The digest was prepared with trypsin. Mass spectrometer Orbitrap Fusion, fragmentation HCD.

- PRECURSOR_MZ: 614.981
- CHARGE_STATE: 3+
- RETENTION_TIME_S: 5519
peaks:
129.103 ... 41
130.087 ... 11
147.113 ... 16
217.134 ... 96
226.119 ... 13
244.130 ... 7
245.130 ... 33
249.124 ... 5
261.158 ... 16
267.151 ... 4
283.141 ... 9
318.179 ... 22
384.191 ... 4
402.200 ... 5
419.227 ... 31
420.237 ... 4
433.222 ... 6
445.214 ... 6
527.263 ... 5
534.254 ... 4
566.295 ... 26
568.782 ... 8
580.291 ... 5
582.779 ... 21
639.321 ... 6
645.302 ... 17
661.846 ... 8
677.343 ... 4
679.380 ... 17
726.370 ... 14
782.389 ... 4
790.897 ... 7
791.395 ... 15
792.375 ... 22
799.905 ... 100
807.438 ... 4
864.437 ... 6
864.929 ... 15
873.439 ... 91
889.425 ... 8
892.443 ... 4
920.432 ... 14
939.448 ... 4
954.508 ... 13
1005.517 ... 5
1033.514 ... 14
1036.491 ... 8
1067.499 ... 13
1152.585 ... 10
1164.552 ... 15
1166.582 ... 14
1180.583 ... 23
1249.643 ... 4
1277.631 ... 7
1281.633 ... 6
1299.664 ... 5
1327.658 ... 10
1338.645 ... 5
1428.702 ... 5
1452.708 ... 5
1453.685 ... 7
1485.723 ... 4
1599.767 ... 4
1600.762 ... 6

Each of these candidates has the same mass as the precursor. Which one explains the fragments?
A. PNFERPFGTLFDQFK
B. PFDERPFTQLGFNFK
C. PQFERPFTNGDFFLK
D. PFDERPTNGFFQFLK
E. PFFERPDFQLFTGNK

E, which is PFFERPDFQLFTGNK.

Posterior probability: 99%
Assigned peaks:
ion	m/z
y1-18	129.103
y1-17	130.087
y1	147.113
a2	217.134
y2-17	244.130
b2	245.130
FT internal	249.124
y2	261.158
y3	318.179
y4-17	402.200
y4	419.227
FER internal	433.222
b7^2	445.214
y5	566.295
FFER internal	580.291
b9^2	582.779
b10^2	639.321
y11^2	661.846
b5	677.343
y6	679.380
y12^2	726.370
y13-18^2	790.897
y13-17^2	791.395
y13^2	799.905
y7	807.438
y14-18^2	864.437
y14-17^2	864.929
y14^2	873.439
b7	889.425
y8	954.508
b8	1036.491
b9	1164.552
y10	1166.582
a10	1249.643
b10	1277.631